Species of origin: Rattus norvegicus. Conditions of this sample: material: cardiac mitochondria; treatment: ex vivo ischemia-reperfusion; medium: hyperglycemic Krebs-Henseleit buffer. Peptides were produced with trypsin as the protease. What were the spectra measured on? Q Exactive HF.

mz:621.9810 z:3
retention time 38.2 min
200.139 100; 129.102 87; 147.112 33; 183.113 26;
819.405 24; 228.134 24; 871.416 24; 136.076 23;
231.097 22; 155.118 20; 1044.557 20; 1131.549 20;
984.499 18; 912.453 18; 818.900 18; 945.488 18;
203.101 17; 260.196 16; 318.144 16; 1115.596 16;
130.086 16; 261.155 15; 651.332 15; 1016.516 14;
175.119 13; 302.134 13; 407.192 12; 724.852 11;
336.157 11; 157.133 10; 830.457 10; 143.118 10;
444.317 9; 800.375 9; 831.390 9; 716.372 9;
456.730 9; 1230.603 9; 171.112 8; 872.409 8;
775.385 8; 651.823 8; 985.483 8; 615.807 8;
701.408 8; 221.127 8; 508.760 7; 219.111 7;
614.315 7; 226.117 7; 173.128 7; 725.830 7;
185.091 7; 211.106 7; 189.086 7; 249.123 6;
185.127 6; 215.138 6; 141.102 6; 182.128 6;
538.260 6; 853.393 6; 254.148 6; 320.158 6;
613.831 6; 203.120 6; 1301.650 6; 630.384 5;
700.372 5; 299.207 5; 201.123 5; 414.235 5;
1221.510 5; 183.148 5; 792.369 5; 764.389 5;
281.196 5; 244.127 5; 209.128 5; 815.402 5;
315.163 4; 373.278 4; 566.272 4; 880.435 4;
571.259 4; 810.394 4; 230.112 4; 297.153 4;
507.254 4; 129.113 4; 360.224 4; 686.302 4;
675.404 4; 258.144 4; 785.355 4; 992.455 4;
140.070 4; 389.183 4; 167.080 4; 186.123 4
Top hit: NLSTFAVDGKDC[Nethylmaleimide]KVNK
Certainty: secure, 99%
PTMs: N-ethylmaleimide on C12; Calculated monoisotopic mass: 1862.9196 Da; Explained intensity: 46%; Stretches of unproven order: N1-L2, G9-K10, C12-K13
Interpreted peaks: 129.102 y1-18, 130.086 y1-17, 147.112 y1, 200.139 a2, 211.106 b2-17, 228.134 b2, 244.127 y2-17, 261.155 y2, 297.153 b3-18, 315.163 b3, 318.144 int(STF-18), 320.158 int(TFA), 336.157 int(STF), 360.224 y3, 407.192 int(STFA), 508.760 y8^2, 566.272 y9^2, 615.807 y10^2, 651.332 y11^2, 716.372 y5, 724.852 y12^2, 775.385 y13^2, 810.394 y14-17^2, 818.900 y14^2, 819.405 y14^2 13C, 831.390 y6, 1016.516 y8, 1131.549 y9, 1230.603 y10, 1301.650 y11
Probable second peptide in the scan: KAVDEAADALLK [z=2] - 260.196 y2, 299.207 b3, 373.278 y3, 414.235 b4, 444.317 y4, 614.315 b6, 630.384 y6, 800.375 b8, 830.457 y8, 871.416 b9, 945.488 y9, 984.499 b10, 1044.557 y10, 1115.596 y11